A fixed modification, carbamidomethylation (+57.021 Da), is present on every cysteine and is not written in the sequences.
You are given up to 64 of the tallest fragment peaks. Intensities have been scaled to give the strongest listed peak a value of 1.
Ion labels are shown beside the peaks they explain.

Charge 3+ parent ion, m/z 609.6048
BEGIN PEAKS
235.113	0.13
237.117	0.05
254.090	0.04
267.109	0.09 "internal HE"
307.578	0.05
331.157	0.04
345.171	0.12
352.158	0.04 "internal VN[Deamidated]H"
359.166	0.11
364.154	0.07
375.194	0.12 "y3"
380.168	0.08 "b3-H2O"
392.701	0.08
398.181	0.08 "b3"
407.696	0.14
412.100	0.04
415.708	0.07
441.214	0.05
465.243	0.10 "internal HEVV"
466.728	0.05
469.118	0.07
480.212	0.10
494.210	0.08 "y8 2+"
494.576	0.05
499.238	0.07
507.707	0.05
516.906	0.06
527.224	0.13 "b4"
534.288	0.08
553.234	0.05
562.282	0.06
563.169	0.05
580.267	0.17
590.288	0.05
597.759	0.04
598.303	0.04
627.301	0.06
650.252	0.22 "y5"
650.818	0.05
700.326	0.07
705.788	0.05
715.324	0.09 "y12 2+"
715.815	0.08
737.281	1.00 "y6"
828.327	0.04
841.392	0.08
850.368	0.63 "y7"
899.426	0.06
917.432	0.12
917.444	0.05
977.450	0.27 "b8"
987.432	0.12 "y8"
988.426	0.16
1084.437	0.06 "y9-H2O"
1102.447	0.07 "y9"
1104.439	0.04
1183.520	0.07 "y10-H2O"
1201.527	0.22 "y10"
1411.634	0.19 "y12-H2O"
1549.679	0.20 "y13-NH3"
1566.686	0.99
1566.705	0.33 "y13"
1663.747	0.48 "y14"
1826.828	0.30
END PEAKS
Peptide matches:
* YPHEVVN[Deamidated]HLSCDEAR 0.98
Molecular formula: C77H115N23O27S; Intensity explained: 53%; Cleavages seen: 11 of 14; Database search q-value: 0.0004; From protein: Sperm acrosome-associated protein 9 (Spaca9, Q7TPM5); Precursor neutral mass: 1825.793 Da

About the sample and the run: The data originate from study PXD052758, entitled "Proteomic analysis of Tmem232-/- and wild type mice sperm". Sample species: Mus musculus. Experimental condition: material: sperm from caudal epididymis; time: 8 weeks old; multiplexed genotypes: Tmem232 knockout and wild type. Protease for the digest: trypsin. Instrument | timsTOF Pro. Where isotope peaks gave a fragment's charge, it was converted to its singly charged m/z.